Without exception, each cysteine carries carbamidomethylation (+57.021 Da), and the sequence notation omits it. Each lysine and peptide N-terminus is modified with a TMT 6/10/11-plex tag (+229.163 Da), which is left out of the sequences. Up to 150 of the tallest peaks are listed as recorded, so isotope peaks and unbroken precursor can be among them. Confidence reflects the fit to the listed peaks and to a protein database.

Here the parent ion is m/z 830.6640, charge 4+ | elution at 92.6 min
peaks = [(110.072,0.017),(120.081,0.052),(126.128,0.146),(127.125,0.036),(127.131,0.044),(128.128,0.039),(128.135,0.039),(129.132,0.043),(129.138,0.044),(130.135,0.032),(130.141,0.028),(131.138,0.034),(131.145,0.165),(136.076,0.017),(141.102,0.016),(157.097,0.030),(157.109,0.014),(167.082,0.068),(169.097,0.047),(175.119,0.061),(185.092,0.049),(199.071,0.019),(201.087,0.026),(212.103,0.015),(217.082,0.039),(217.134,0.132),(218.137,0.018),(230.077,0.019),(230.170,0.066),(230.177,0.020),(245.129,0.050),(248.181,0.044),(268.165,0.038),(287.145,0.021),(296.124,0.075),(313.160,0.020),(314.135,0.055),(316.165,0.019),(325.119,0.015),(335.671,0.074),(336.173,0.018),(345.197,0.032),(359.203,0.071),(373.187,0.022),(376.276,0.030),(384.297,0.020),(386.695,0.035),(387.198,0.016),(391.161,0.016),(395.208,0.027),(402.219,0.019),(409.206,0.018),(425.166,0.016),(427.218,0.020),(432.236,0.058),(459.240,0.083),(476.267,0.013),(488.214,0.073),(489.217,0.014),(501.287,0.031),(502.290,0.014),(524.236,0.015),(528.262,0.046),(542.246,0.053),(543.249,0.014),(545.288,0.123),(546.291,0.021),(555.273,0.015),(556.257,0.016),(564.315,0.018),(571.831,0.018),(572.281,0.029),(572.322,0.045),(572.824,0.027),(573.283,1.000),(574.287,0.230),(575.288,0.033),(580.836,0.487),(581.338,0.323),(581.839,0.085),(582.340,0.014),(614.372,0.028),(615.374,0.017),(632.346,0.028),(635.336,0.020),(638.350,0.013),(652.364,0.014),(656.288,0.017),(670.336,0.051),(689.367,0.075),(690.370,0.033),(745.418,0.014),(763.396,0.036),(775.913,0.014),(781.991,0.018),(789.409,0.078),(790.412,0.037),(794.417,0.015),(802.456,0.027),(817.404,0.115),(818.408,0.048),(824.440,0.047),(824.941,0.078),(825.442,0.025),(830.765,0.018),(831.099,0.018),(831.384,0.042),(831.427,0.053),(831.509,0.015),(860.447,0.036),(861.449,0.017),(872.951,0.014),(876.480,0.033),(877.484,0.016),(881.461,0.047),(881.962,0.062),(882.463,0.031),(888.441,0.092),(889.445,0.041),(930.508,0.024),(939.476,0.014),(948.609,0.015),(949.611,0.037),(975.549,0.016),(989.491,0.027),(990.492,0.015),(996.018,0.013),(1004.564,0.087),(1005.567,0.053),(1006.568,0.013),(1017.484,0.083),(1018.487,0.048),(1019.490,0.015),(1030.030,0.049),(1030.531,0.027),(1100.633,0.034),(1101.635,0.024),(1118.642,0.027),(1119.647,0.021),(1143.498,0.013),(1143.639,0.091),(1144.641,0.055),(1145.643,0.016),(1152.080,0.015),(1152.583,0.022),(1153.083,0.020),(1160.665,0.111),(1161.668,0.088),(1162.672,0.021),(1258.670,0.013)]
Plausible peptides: {"DGGNPFAEPSELDNPFQDPAVIQHRPSR": "confident"}
PTMs: only the fixed ones | Precursor mass error: +1.5 ppm | Explained intensity: 80% | Bonds covered: 16 of 27 | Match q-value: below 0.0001 | Residues whose order the peaks leave open: P9-D13, F16-Q17, P19-Q23, H24-R25, P26-S27
Fragment matches:
- imm. H, 110.07
- imm. F, 120.08
- tag reporter, 126.13
- tag reporter, 127.13
- tag reporter, 127.13
- tag reporter, 128.13
- tag reporter, 128.14
- tag reporter, 129.13
- tag reporter, 129.14
- tag reporter, 130.14
- tag reporter, 130.14
- tag reporter, 131.14
- tag reporter, 131.15
- internal PA-CO, 141.10
- internal PS-CO, 157.10
- y(1)-H2O, 157.11
- internal PS-H2O, 167.08
- internal PA, 169.10
- y(1), 175.12
- internal PS, 185.09
- internal SE-H2O, 199.07
- internal AE, 201.09
- internal NP, 212.10
- internal SE, 217.08
- internal PF-CO, 217.13
- internal PF-CO isotope, 218.14
- internal DN, 230.08
- tag ion, 230.17
- internal PF, 245.13
- internal PAV, 268.17
- internal EPS-H2O, 296.12
- internal EPS, 314.14
- internal PFA, 316.17
- b(1), 345.20
- y(3), 359.20
- internal PFQ, 373.19
- internal FQD, 391.16
- b(2), 402.22
- internal PSEL, 427.22
- b(3), 459.24
- internal PFQD, 488.21
- internal PFQD isotope, 489.22
- internal PSELD, 542.25
- internal PSELD isotope, 543.25
- a(4), 545.29
- a(4) isotope, 546.29
- b(4)-H2O, 555.27
- b(4)-NH3, 556.26
- y(10)-H2O++, 571.83
- y(10)-NH3++, 572.32
- y(10)-NH3++ isotope, 572.82
- b(4), 573.28
- b(4) isotope, 574.29
- b(4) 2nd isotope, 575.29
- y(10)++, 580.84
- y(10)++ isotope, 581.34
- y(10)++ 2nd isotope, 581.84
- y(10)++ 3rd isotope, 582.34
- y(5)-NH3, 635.34
- y(11)++, 638.35
- y(5), 652.36
- internal PSELDN, 656.29
- b(5), 670.34
- y(6)-NH3, 763.40
- y(13)++, 775.91
- a(6), 789.41
- a(6) isotope, 790.41
- b(6), 817.40
- b(6) isotope, 818.41
- y(14)++, 824.44
- y(14)++ isotope, 824.94
- y(14)++ 2nd isotope, 825.44
- a(7), 860.45
- a(7) isotope, 861.45
- y(15)-NH3++, 872.95
- y(7)-NH3, 876.48
- y(7)-NH3 isotope, 877.48
- y(15)++, 881.46
- y(15)++ isotope, 881.96
- y(15)++ 2nd isotope, 882.46
- b(7), 888.44
- b(7) isotope, 889.45
- y(8)-NH3, 975.55
- a(8), 989.49
- a(8) isotope, 990.49
- b(8), 1017.48
- b(8) isotope, 1018.49
- b(8) 2nd isotope, 1019.49
- y(10)-NH3, 1143.64
- y(10)-NH3 isotope, 1144.64
- y(10)-NH3 2nd isotope, 1145.64
- y(20)++, 1152.08
- y(20)++ isotope, 1152.58
- y(20)++ 2nd isotope, 1153.08
- y(10), 1160.67
- y(10) isotope, 1161.67
- y(10) 2nd isotope, 1162.67
- y(11)-NH3, 1258.67

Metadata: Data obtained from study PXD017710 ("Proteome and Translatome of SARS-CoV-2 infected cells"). Biological source: Homo sapiens. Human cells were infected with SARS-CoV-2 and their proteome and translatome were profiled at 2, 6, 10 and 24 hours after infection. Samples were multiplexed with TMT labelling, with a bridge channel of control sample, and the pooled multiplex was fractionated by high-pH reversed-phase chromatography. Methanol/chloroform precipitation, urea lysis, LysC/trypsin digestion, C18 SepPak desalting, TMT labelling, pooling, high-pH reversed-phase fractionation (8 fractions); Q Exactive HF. Experimental condition: run type: fraction series; material: cells; fraction: 3. Peptides were generated by digestion with trypsin. How were the spectra acquired? On Q Exactive HF, using HCD.